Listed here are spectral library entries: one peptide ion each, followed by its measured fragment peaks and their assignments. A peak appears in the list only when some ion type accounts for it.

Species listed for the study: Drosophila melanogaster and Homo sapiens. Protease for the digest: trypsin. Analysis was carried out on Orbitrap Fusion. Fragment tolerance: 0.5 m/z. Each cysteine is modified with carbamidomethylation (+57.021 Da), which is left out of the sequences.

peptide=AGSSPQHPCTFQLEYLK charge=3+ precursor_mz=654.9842
[110.37, 16] H immonium|[120.39, 8] F immonium|[129.30, 50] b2+ or y1-H2O+|[136.26, 13] Y immonium|[147.27, 28] y1+
[198.30, 12] b3-H2O+|[216.27, 11] b3+|[260.34, 16] y2+|[285.25, 15] b4-H2O+|[423.39, 17] y3+
[552.40, 10] y4+|[554.38, 9] y13+++|[665.40, 18] y5+ or b7+|[709.58, 15] y11-H2O++|[718.32, 13] y11++
[793.44, 11] y6+|[831.13, 100] y13++|[874.61, 33] y14++|[900.14, 9] b16-H2O++|[918.12, 31] y15++
[937.58, 8] y16-H2O++|[946.70, 41] y16++|[1298.54, 18] b12+ or y10+
Certainty: very high, 99%

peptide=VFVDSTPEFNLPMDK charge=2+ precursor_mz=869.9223
[120.09, 57] F immonium|[129.06, 13] y1-H2O+|[147.09, 21] y1+|[219.17, 100] a2+|[244.16, 17] y2-H2O+
[247.14, 93] b2+|[262.09, 20] y2+|[328.09, 20] b3-H2O+|[461.21, 16] b4+|[490.17, 95] y4+
[491.17, 24] y4+ isotope|[603.32, 21] y5+|[697.40, 16] y12++|[717.24, 16] y6+|[1090.39, 94] y9+
[1091.34, 52] y9+ isotope|[1191.47, 17] y10+
Certainty: very high, 99%